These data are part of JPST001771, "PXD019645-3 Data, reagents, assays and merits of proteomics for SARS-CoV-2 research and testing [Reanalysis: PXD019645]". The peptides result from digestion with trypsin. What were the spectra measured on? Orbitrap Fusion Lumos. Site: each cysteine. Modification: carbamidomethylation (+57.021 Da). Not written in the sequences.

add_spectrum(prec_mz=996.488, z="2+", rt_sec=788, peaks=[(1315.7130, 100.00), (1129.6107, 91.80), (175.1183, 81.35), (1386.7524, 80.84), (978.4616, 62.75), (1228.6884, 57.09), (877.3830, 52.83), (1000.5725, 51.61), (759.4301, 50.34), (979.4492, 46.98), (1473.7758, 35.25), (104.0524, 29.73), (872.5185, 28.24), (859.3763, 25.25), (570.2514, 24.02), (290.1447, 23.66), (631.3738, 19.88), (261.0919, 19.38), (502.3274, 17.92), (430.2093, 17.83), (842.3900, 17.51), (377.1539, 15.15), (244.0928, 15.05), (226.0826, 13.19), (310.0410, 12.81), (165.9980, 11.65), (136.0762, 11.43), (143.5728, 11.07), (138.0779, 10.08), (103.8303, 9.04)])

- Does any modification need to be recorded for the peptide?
  No, there is none to report.

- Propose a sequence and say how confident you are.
  SGMENSASVEQLQETLLR - very high

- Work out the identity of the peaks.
  y(11) 1315.7130, y(9) 1129.6107, y(1) 175.1183, y(12) 1386.7524, y(10) 1228.6884, y(8) 1000.5725, y(6) 759.4301, y(13) 1473.7758, Imm-M 104.0524, y(7) 872.5185, y(5) 631.3738, y(4) 502.3274, int EN 244.0928, int EN-H2O 226.0826

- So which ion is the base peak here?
  For m/z 1315.7130, the assignment is y(11): the last 11 residues (SVEQLQETLLR), charge 1+.

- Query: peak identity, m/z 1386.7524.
  m/z 1386.7524 is identified as y(12), representing the last 12 residues (ASVEQLQETLLR), charge 1+.

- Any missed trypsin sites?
  None.